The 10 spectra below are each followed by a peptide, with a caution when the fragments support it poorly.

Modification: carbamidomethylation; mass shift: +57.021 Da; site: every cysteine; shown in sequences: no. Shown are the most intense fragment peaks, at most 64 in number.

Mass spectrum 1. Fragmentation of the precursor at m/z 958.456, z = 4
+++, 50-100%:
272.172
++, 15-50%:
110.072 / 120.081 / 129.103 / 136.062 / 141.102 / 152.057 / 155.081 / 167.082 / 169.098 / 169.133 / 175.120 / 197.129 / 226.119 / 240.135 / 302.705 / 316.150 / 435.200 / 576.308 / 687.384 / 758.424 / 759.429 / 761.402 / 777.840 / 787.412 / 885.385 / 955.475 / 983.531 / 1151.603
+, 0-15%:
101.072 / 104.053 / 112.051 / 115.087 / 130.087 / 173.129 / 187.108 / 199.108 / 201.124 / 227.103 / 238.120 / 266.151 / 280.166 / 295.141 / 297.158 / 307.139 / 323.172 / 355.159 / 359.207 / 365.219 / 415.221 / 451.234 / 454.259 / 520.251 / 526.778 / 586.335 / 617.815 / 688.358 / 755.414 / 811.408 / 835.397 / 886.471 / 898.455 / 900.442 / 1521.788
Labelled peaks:
mz,ion
101.07,Imm-Q
104.05,Imm-M
120.08,Imm-F
175.12,y1
226.12,GPA internal
240.14,PAA internal
266.15,PAP internal
297.16,PAQ internal
323.17,PGPA internal
365.22,PAPV internal
451.23,PGPAQ internal
526.78,y11-H3PO4²⁺
576.31,y12-H3PO4²⁺
586.34,y6
687.38,y7
758.42,y8
759.43,y8 M+1
761.40,y16-H3PO4²⁺
886.47,y9
983.53,y10
1521.79,y16-H3PO4
Call: FDGFT[Phospho]PTPAPVPVPGPAQSPAVPAAMVS[Phospho]PQATGSGPIR picked at isotope +1
Confidence in the match: long shot
Lower-ranked matches: FDGFTPT[Phospho]PAPVPVPGPAQSPAVPAAMVS[Phospho]PQATGSGPIR picked at isotope +1 [long shot]; FDGFTPTPAPVPVPGPAQS[Phospho]PAVPAAMVS[Phospho]PQATGSGPIR picked at isotope +1 [long shot]

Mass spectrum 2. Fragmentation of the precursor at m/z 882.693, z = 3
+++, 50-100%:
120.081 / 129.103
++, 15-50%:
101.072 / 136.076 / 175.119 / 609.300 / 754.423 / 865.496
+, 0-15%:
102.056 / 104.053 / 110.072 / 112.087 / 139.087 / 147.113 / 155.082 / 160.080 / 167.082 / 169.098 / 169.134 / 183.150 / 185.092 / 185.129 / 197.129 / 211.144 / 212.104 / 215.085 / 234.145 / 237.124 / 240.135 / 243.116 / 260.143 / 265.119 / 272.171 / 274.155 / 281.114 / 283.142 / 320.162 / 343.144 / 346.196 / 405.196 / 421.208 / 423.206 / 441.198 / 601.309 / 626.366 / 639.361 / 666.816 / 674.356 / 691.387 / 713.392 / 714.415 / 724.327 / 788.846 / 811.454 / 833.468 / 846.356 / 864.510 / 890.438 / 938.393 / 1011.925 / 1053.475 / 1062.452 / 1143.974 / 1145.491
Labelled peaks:
mz,ion
102.06,Imm-E
104.05,Imm-M
112.09,Imm-R-NH3
120.08,Imm-F
136.08,Imm-Y
175.12,y1
212.10,b3²⁺
237.12,YT-CO internal
243.12,b2-NH3
260.14,b2
265.12,YT internal
346.20,y6²⁺
405.20,b3-H2O
423.21,b3
609.30,y10²⁺
666.82,y11²⁺
674.36,y6-NH3
691.39,y6
724.33,y12²⁺
788.85,y13²⁺
846.36,y14²⁺
890.44,y8-NH3
938.39,y16-H3PO4²⁺
1011.93,y17-H3PO4²⁺
1062.45,y18-H3PO4²⁺
1143.97,y19-H3PO4²⁺
Call: MKYTFS[Phospho]DDEDDFYTDSTATRR picked at isotope +2
Confidence in the match: near certain
Modified residues: phosphorylation on S6; Intensity explained: 47%; Order not fixed by the main ion series: M1-K2, T4-D7, F12-D15, S16-R20

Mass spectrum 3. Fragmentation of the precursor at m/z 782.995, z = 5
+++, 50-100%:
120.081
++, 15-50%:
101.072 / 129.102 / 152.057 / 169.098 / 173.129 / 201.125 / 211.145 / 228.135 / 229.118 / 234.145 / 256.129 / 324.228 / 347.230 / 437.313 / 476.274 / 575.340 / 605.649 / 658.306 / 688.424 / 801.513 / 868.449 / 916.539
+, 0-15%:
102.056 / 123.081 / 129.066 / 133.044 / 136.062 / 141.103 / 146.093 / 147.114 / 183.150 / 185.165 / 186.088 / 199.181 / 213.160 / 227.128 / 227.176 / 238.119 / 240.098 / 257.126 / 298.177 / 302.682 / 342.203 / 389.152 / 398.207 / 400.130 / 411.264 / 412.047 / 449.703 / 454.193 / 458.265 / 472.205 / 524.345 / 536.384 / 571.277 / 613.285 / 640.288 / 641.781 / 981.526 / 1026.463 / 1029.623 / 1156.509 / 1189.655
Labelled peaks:
mz,ion
101.07,Imm-Q
102.06,Imm-E
120.08,Imm-F
129.10,y1-H2O
133.04,Imm-C(cam)
141.10,PA-CO internal
147.11,y1
169.10,PA internal
173.13,a2
183.15,PL-CO internal
185.17,IV-CO internal
186.09,GQ internal
199.18,LL-CO internal
201.13,b2
211.15,PL internal
213.16,IV internal
227.18,LL internal
228.14,VQ internal
229.12,EV internal
234.15,y2
238.12,PAS-H2O internal
256.13,PAS internal
257.13,QQ internal
298.18,SPL internal
324.23,PLL internal
342.20,LDL internal
347.23,y3
389.15,CLD internal
398.21,b5-H3PO4
411.26,SPLL internal
437.31,PLLI internal
458.27,y4-H2O
472.21,PASSE internal
476.27,y4
536.38,PLLIV internal
571.28,PASSEV internal
575.34,y5
688.42,y6
801.51,y7
916.54,y8
1026.46,b11-H3PO4
1029.62,y9
1189.66,y10
Call: SLT[Phospho]GGTNNNGQFPASSEVSPLLIVQQCLDLLVELSK picked at isotope +2
Confidence in the match: long shot
Lower-ranked matches: SLTGGTNNNGQFPASSEVS[Phospho]PLLIVQQCLDLLVELSK picked at isotope +2 [long shot]; SLTGGT[Phospho]NNNGQFPASSEVSPLLIVQQCLDLLVELSK picked at isotope +2 [long shot]; S[Phospho]LTGGTNNNGQFPASSEVSPLLIVQQCLDLLVELSK picked at isotope +2 [long shot]

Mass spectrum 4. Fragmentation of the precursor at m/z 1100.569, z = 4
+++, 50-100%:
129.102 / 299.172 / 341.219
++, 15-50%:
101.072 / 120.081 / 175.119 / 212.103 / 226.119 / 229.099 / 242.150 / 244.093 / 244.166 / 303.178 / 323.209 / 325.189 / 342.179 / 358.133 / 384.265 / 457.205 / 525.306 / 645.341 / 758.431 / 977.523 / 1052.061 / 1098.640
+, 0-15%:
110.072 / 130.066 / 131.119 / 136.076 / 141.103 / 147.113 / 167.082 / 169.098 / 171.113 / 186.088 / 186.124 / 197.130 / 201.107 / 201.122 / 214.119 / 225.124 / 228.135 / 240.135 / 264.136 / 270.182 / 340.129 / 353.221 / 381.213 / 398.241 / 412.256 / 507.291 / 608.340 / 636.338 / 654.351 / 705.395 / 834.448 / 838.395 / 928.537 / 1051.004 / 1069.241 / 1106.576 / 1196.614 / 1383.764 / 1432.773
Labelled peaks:
mz,ion
101.07,Imm-Q
129.10,y1-H2O
147.11,y1
171.11,y3²⁺
225.12,b2-NH3
242.15,b2
244.17,y2
270.18,GLV internal
299.17,b3
323.21,y3-H2O
325.19,VQP internal
341.22,y3
342.18,NVQ internal
398.24,QGLV internal
412.26,b4
457.21,VNEN internal
507.29,y5-H2O
525.31,y5
608.34,b6-NH3
654.35,PNLSEL internal
705.40,y7-H3PO4
977.52,y18-H3PO4²⁺
1098.64,y11-H3PO4
1196.61,y11
Call: LQGLVNENVQPMLPNLSELGAKPPQRPVT[Phospho]PPKAPT[Phospho]PSPPK picked at isotope +2
Confidence in the match: likely
Lower-ranked matches: LQGLVNENVQPMLPNLSELGAKPPQRPVT[Phospho]PPKAPTPS[Phospho]PPK picked at isotope +2 [long shot]

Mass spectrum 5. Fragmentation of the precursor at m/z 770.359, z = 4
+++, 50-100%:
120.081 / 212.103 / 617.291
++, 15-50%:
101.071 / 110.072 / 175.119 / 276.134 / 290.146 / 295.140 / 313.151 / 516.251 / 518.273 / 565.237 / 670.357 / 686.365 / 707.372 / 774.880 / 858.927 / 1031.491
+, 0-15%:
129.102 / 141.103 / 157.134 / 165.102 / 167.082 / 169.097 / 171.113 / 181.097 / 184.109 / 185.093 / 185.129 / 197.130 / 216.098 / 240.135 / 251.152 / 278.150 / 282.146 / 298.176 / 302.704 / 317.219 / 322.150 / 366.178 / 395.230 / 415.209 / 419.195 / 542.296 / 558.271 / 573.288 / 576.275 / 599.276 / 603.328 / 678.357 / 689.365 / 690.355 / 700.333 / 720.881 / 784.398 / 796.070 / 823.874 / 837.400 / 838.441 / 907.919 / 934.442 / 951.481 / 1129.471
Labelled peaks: no assignments
Call: none found

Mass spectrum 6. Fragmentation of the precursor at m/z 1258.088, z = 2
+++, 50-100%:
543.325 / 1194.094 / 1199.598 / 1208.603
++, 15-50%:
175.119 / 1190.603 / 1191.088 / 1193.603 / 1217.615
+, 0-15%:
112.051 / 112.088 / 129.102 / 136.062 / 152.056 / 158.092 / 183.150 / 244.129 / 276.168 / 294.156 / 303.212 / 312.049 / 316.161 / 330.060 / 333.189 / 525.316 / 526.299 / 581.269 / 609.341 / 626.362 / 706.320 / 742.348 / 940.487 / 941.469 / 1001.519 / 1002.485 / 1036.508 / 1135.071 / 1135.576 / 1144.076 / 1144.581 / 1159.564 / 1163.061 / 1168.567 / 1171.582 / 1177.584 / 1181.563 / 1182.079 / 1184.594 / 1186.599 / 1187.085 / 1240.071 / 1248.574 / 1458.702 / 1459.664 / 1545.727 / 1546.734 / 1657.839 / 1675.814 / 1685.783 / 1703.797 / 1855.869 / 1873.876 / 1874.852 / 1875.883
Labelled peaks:
mz,ion
112.09,Imm-R-NH3
158.09,y1-NH3
175.12,y1
244.13,GVS internal
276.17,y2
316.16,y3-NH3
333.19,y3
525.32,y5-H2O
526.30,y5-NH3
543.33,y5
626.36,y6-H3PO4
742.35,b7
1144.08,y23-H3PO4²⁺
1144.58,y23-H3PO4²⁺ M+1
1208.60,precursor-H3PO4²⁺
1248.57,precursor-H2O²⁺
1458.70,b14
1545.73,b15
1546.73,b15 M+1
1675.81,a17
1685.78,b17-H2O
1703.80,b17
1873.88,b19-H3PO4
Call: ENTSGPRPYAQTGVSGTST[Phospho]PIGTR picked at isotope +1
Confidence in the match: very likely
Modified residues: phosphorylation on T19; Intensity explained: 44%; Order not fixed by the main ion series: E1-R7, P8-V14, G16-T17, S18-T19, P20-I21

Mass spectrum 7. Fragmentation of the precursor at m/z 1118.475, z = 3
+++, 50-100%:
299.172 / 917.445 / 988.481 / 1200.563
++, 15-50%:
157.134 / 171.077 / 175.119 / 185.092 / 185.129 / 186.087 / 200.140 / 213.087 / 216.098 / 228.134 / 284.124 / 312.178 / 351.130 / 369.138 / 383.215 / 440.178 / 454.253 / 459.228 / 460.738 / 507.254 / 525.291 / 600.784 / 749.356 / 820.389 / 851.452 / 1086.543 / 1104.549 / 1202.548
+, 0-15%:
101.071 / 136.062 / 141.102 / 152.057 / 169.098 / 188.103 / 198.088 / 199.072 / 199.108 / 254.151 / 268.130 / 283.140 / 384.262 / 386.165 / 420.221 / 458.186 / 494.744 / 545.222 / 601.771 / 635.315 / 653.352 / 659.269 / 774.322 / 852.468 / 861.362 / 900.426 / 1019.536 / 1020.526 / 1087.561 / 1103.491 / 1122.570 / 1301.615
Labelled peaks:
mz,ion
101.07,Imm-Q
141.10,AP-CO internal
157.13,a2
169.10,AP internal
175.12,y1
185.09,PD-CO internal
185.13,b2
186.09,AN internal
188.10,QS-CO internal
198.09,QS-H2O internal
199.11,TP internal
200.14,NL-CO internal
213.09,PD internal
216.10,QS internal
228.13,NL internal
283.14,PAN internal
284.12,PDA internal
299.17,b3
420.22,y4
458.19,NLDD internal
459.23,y9²⁺
494.74,y10²⁺
507.25,y5
600.78,y12²⁺
635.32,y6
749.36,y7
820.39,y8
900.43,y9-NH3
917.45,y9
988.48,y10
1200.56,y12
1301.62,y13
Call: IANLDDDDS[Phospho]VHSTENDQTTPDAPANQSSASR picked at isotope +2
Confidence in the match: long shot
Lower-ranked matches: IANLDDDDSVHS[Phospho]TENDQTTPDAPANQSSASR picked at isotope +2 [long shot]; IANLDDDDSVHST[Phospho]ENDQTTPDAPANQSSASR picked at isotope +2 [long shot]; IANLDDDDSVHSTENDQT[Phospho]TPDAPANQSSASR picked at isotope +2 [long shot]

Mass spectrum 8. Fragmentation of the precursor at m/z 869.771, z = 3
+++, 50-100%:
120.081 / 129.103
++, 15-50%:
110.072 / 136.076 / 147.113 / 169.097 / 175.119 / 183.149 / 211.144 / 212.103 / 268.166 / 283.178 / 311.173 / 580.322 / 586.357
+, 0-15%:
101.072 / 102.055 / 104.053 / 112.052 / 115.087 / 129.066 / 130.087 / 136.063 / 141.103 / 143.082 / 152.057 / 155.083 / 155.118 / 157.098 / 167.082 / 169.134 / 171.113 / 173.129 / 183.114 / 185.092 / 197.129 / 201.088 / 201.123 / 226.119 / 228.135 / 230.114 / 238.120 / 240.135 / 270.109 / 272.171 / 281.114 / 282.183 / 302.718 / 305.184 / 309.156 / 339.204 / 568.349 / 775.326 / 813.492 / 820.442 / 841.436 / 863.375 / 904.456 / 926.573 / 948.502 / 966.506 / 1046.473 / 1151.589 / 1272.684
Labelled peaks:
mz,ion
101.07,a2
104.05,Imm-M
120.08,Imm-F
129.07,b2
129.10,y1-H2O
130.09,y1-NH3
147.11,y1
201.12,y2-NH3
212.10,b3-H2O
226.12,PAG internal
228.14,AGV internal
230.11,b3
282.18,IPA internal
305.18,y3
311.17,b4-H2O
568.35,y6-H2O
586.36,y6
813.49,y8
926.57,y9
1151.59,b13-H3PO4
Call: AGTVPS[Phospho]RFPAGAGVN[Deamidated]SMLNIPALSAK
Confidence in the match: very likely
Modified residues: phosphorylation on S6 and deamidation on N15; Intensity explained: 43%; Order not fixed by the main ion series: A1-G2, V4-M17, N19-I20, P21-L23, S24-A25

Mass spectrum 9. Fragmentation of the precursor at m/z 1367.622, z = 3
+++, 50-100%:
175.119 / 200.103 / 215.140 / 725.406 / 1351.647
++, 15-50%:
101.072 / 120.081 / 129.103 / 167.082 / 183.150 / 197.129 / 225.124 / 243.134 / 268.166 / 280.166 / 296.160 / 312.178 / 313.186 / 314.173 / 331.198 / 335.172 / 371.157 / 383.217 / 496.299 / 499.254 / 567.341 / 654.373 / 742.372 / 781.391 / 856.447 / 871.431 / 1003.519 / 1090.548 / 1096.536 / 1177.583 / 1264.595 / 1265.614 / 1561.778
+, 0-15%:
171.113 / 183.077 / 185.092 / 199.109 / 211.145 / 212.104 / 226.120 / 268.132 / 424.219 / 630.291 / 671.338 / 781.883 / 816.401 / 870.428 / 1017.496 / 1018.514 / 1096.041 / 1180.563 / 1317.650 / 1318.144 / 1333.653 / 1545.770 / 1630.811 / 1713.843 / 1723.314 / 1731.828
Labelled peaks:
mz,ion
101.07,Imm-Q
120.08,Imm-F
167.08,PS-H2O internal
171.11,PT-CO internal
175.12,y1
183.15,PI-CO internal
185.09,PS internal
199.11,PT internal
200.10,AQ internal
211.15,PI internal
215.14,a2
225.12,b2-H2O
226.12,QP internal
243.13,b2
296.16,b3-H2O
312.18,y2
313.19,IAQ internal
314.17,b3
371.16,PTGD internal
383.22,y3
424.22,b4-H2O
496.30,y4
499.25,PTGDK internal
567.34,y5
654.37,y6
725.41,y7
781.39,y15²⁺
856.45,y8
1003.52,y9
1090.55,y10
1096.04,y21-H3PO4²⁺
1096.54,y21-H3PO4²⁺ M+1
1177.58,y11
1264.60,y12
1333.65,y13-H2O
1351.65,y13
1545.77,b15
1561.78,y15
1630.81,y16-H3PO4
1713.84,b17-H3PO4
Call: EIAQPTGDKTAAQFSVS[Phospho]PSTFQS[Phospho]PISSSSFMASALAHR picked at isotope +1
Confidence in the match: toss-up
Lower-ranked matches: EIAQPTGDKT[Phospho]AAQFSVSPSTFQS[Phospho]PISSSSFMASALAHR picked at isotope +1 [long shot]; EIAQPT[Phospho]GDKTAAQFSVSPSTFQS[Phospho]PISSSSFMASALAHR picked at isotope +1 [long shot]; EIAQPTGDKTAAQFS[Phospho]VSPSTFQS[Phospho]PISSSSFMASALAHR picked at isotope +1 [long shot]

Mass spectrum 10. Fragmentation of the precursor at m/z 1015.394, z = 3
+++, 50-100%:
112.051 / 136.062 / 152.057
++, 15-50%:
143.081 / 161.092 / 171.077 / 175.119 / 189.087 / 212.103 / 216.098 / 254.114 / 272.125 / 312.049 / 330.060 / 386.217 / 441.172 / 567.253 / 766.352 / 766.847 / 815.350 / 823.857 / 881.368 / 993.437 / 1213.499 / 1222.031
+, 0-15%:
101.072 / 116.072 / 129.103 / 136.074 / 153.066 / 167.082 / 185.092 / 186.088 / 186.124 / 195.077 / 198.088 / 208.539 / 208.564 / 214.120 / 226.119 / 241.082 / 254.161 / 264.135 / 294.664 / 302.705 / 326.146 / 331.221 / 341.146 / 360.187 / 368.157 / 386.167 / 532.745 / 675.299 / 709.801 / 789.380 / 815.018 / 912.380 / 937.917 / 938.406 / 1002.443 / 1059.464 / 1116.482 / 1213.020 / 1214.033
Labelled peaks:
mz,ion
101.07,Imm-Q
161.09,a2
171.08,b2-H2O
175.12,y1
189.09,b2
272.13,b3-H2O
294.66,y5²⁺
326.15,NPN internal
331.22,y2
360.19,y6²⁺
386.17,b4-H2O
441.17,PNND internal
532.75,y9²⁺
567.25,y10-H3PO4²⁺
675.30,y12-H3PO4²⁺
Call: TSTNPNNDQLDDLS[Phospho]TDS[Phospho]SEEMGAERR picked at isotope +2
Confidence in the match: long shot
Lower-ranked matches: TST[Phospho]NPNNDQLDDLSTDS[Phospho]SEEMGAERR picked at isotope +2 [long shot]; TS[Phospho]TNPNNDQLDDLSTDS[Phospho]SEEMGAERR picked at isotope +2 [long shot]; TSTNPNNDQLDDLST[Phospho]DS[Phospho]SEEMGAERR picked at isotope +2 [long shot]

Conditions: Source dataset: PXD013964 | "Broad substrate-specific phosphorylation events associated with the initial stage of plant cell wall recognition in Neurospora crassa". Sample organism: Neurospora crassa. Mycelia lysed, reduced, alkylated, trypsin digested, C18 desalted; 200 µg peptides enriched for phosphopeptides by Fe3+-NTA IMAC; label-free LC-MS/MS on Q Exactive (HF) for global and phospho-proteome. Cleaved with trypsin.